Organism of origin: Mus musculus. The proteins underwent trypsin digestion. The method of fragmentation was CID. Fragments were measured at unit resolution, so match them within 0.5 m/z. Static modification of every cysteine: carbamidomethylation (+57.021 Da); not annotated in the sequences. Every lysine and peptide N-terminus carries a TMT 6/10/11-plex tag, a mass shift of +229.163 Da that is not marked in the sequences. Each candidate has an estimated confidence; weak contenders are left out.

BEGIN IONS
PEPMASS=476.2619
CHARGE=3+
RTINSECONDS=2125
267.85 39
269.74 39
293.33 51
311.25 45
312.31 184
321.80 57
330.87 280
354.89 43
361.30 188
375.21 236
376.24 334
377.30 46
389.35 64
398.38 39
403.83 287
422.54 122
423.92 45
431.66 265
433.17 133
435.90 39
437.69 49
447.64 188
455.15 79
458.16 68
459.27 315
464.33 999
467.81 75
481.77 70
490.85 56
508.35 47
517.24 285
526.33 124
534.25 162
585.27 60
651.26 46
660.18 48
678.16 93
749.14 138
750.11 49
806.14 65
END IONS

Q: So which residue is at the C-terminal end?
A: Lysine, i.e. K.

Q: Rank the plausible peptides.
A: AAS(+79.97)PLGSSAK (secure, 98%)

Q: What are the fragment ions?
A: 376.24 (y1), 534.25 (y3), 678.16 (y5), 749.14 (b5), 375.21 (b5++), 806.14 (b6), 403.83 (b6++), 447.64 (b7++), 526.33 (b9++), 651.26 (b5-H3PO4), 398.38 (b7-H3PO4++), 517.24 (b9-H2O++ or y3-NH3), 377.30 (y1 isotope), 750.11 (b5 isotope)

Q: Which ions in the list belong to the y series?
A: y1, y3 and y5.

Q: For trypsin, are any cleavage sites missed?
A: The peptide contains none.

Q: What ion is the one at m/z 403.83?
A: Peak m/z 403.83 -> b6++: the first 6 residues (AASPLG), charge 2+.

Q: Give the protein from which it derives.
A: Ribosome-binding protein 1 (Rrbp1, Q6ZPS0), residues 728 to 737.